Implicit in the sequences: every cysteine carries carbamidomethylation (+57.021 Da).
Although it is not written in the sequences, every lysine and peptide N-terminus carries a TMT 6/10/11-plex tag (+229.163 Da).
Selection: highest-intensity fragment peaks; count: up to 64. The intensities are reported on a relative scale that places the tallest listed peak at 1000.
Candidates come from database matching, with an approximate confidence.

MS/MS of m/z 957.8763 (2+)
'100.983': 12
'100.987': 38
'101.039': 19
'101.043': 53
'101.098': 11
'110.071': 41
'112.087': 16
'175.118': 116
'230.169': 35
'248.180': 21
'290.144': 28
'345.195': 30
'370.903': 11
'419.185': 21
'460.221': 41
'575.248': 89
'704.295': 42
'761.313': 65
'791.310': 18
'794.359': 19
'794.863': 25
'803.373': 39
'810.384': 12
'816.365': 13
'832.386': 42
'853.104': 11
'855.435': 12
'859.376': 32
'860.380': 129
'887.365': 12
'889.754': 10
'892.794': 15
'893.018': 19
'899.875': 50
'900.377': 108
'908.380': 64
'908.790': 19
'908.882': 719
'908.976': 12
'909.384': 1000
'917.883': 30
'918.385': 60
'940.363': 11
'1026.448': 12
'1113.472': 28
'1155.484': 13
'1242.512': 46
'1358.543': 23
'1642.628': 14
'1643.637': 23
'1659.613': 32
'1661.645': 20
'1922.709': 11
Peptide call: DDDEGVPS[Phospho]ENEEDR (99%)
Formula: C69[13C]4H113N19[15N]O38P
Monoisotopic mass: 1913.7367 Da
Error: +0.7 ppm
Matched intensity: 75%
Bond coverage: 10 of 13
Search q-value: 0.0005
Protein: A-kinase anchor protein 13 isoform X1 (akap13, A0A8M3AWE0)
Protein's organism: Danio rerio
Measured neutral mass: 1913.738 Da
Peak labels:
m/z 909.384: precursor-H3PO4++ 13C
m/z 908.882: precursor-H3PO4++
m/z 860.380: b6
m/z 175.118: y1
m/z 575.248: b3
m/z 761.313: b5
m/z 1242.512: y11-H3PO4
m/z 832.386: a6
m/z 704.295: b4
m/z 460.221: b2
m/z 230.169: tag ion
m/z 345.195: b1
m/z 1113.472: y10-H3PO4
m/z 290.144: y2
m/z 1643.637: b13-H3PO4 13C
m/z 419.185: y3
m/z 791.310: y6
m/z 112.087: immonium R-NH3
m/z 1642.628: b13-H3PO4
m/z 1155.484: b9-H3PO4
m/z 1026.448: b8-H3PO4

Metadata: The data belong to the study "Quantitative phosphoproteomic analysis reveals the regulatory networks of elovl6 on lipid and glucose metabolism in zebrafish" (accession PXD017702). Species sampled: Danio rerio. The sample: material: liver; extract: IMAC phosphopeptide enrichment; tmt mix: wild type and elovl6 knockout livers. The proteins had been digested by trypsin. Instrument: Q Exactive Plus, HCD.